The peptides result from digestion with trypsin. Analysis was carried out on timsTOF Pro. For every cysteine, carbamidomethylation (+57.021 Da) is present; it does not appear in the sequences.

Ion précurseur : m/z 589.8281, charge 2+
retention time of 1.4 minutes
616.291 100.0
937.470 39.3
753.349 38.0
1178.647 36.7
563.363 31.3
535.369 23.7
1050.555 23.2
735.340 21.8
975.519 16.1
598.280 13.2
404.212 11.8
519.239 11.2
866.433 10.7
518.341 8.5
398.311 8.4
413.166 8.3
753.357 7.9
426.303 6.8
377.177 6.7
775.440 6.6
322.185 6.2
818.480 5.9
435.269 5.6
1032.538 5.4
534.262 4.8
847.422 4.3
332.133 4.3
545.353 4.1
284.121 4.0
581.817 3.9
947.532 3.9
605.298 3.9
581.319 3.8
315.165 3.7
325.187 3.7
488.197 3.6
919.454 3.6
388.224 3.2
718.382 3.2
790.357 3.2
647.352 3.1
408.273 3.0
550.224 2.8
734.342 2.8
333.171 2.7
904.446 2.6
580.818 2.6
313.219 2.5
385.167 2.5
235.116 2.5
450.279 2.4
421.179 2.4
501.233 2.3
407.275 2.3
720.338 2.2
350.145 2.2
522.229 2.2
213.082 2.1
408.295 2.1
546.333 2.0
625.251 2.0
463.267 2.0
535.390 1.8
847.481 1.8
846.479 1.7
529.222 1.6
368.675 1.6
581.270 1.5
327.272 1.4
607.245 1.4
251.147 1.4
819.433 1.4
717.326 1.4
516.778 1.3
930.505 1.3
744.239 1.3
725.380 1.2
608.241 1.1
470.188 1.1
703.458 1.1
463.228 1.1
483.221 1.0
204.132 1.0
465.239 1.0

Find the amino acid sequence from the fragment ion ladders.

At charge 2+, a precursor m/z of 589.8281 gives a neutral mass of 1177.642 Da.

y ladder as read from the C-terminus, with water plus a proton (19.018) as the base:
y2 204.132: +185.114 = a gap that could be G + K
y3 333.171: +129.039 = E
y4 404.212: +71.041 = A
y5 519.239: +115.027 = D
y6 616.291: +97.052 = P
y7 753.349: +137.058 = H
y8 866.433: +113.084 = L/I
y9 937.470: +71.037 = A
y10 1050.555: +113.085 = L/I
From the final y ion to the whole peptide (MH+): 128.09 = K

The b series is read from the N-terminus and starts from a proton (1.007):
b? 313.219: +312.212 = a gap consistent with R + R
b? 426.303: +113.084 = L/I
b? 563.363: +137.060 = H
b? 775.440: +212.077 = a gap that could be D + P
b? 846.479: +71.039 = A
b? 975.519: +129.040 = E
b? 1032.538: +57.019 = G
From: last b ion; to: whole peptide (MH+ - H2O); difference: 128.10 = K

The matched peptide reads KLALHPDAEGK and has a calculated mass of 1177.646 Da. The mass differences alone cannot distinguish L from I.

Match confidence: 0.99
Identified fragments:
204.132,y2
333.171,y3
404.212,y4
519.239,y5
616.291,y6
753.349,y7
377.177,y7²⁺
866.433,y8
937.470,y9
1050.555,y10
313.219,b3
426.303,b4
563.363,b5
775.440,b7
388.224,b7²⁺
846.479,b8
975.519,b9
1032.538,b10
516.778,b10²⁺
315.165,y3-H2O
501.233,y5-H2O
598.280,y6-H2O
735.340,y7-H2O
919.454,y9-H2O
408.295,b4-H2O
545.353,b5-H2O
546.333,b5-NH3
398.311,a4
535.369,a5
818.480,a8
580.818,prec-H2O²⁺
581.319,prec-NH3²⁺
1178.647,prec
235.116,int. HP
251.147,int. LH
284.121,int. PDA
322.185,int. ALH
350.145,int. HPD
413.166,int. PDAE
421.179,int. HPDA
435.269,int. LALH
463.228,int. LHPD
470.188,int. PDAEG
581.817,prec-NH3²⁺ 13C
847.481,b8 13C